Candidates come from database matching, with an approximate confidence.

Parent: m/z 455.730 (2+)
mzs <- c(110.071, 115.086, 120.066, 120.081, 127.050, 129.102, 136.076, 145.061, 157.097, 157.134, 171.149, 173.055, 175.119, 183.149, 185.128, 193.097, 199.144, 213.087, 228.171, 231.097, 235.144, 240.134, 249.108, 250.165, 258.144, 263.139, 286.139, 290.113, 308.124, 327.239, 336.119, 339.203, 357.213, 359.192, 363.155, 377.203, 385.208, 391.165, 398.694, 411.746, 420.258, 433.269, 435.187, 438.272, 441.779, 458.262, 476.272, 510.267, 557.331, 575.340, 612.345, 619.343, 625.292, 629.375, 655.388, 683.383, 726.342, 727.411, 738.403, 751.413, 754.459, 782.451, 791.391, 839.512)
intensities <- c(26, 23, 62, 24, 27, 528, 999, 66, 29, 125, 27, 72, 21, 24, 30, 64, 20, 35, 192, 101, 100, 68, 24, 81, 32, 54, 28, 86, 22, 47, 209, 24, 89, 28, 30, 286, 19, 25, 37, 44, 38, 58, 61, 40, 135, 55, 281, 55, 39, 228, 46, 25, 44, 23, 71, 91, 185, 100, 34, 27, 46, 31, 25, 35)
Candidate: DGYVVKET (prob. 0.99)
Mods: none
Formula: C40H63N9O15
Share of listed intensity explained: 58%
Bonds covered: 6 of 7
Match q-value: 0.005
Source protein: Ribosomal protein S6 kinase alpha-1 (RPS6KA1, Q15418)
Taxon: Homo sapiens
Observed mass: 909.445 Da
Stretches of unproven order: D1-G2
Peak annotations:
136.076	Y immonium
377.203	y3
476.272	y4
575.340	y5
336.119	b3
228.171	internal VK
231.097	y2-H2O
235.144	internal YV-CO
357.213	internal VKE
173.055	b2
240.134	internal KE-H2O
145.061	a2
120.066	y1
435.187	b4
458.262	y4-H2O
263.139	internal YV
327.239	internal VVK
557.331	y5-H2O
738.403	y6
258.144	internal KE
359.192	y3-H2O
171.149	internal VV-CO
791.391	b7
339.203	internal VKE-H2O
249.108	y2
308.124	a3
199.144	internal VV

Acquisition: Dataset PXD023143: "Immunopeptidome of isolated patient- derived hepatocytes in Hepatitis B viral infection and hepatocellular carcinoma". Biological source: Homo sapiens. Experimental condition: extract: HLA-I bound peptides (immunoprecipitation). The peptides went into the measurement without being digested by a protease. Setup: Orbitrap Fusion Lumos, HCD.